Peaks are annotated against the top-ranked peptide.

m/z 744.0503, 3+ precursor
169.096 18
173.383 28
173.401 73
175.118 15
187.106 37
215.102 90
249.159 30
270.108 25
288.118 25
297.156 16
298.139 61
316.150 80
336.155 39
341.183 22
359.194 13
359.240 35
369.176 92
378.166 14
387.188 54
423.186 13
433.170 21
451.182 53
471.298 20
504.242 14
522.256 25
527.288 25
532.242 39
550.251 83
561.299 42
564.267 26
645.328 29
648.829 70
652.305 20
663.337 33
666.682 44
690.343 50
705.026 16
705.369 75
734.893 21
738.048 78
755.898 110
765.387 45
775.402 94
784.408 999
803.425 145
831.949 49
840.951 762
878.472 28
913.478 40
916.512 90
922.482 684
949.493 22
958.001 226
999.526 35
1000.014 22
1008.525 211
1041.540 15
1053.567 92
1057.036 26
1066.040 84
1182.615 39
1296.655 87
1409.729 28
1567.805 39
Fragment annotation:
mz,ion
175.118,y1
359.240,y3
561.299,y5
690.343,y6
803.425,y7
916.512,y8
1053.567,y9
527.288,y9^2+
1182.615,y10
1296.655,y11
648.829,y11^2+
1409.729,y12
705.369,y12^2+
755.898,y13^2+
1567.805,y14
784.408,y14^2+
840.951,y15^2+
922.482,y16^2+
958.001,y17^2+
1008.525,y18^2+
1066.040,y19^2+
215.102,b2
316.150,b3
387.188,b4
550.251,b5
663.337,b6
775.402,y14-18^2+
831.949,y15-18^2+
913.478,y16-18^2+
949.493,y17-17^2+
999.526,y18-18^2+
1000.014,y18-17^2+
1057.036,y19-18^2+
298.139,b3-18
369.176,b4-18
532.242,b5-18
645.328,b6-18
187.106,a2
359.194,a4
522.256,a5
738.048,parent-18^3+
270.108,int. DTA-18
288.118,int. DTA
336.155,int. TAY
451.182,int. DTAY
Call: VDTAYIGTINEHIIESDALR
Conf.: 99%
Alternative assignments: none in contention
Elemental formula: C97H156N26O34 | Theoretical neutral mass: 2229.1277 Da | Precursor error: +0.6 ppm | Bonds covered: 17 of 19 | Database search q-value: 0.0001 | Protein match: Carbohydrate acetyl esterase/feruloyl esterase (axe1-6A, A0A0D8FSW6) | Protein positions: 8-27 | Taxon: Ferrimicrobium acidiphilum | Residues the ladder does not order: S16-D17, A18-L19

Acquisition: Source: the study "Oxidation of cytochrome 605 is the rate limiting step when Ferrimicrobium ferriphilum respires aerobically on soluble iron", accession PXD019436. Sample species: Ferrimicrobium acidiphilum DSM 19497. Proteolysis was carried out with trypsin. These are HCD spectra acquired on Orbitrap Fusion.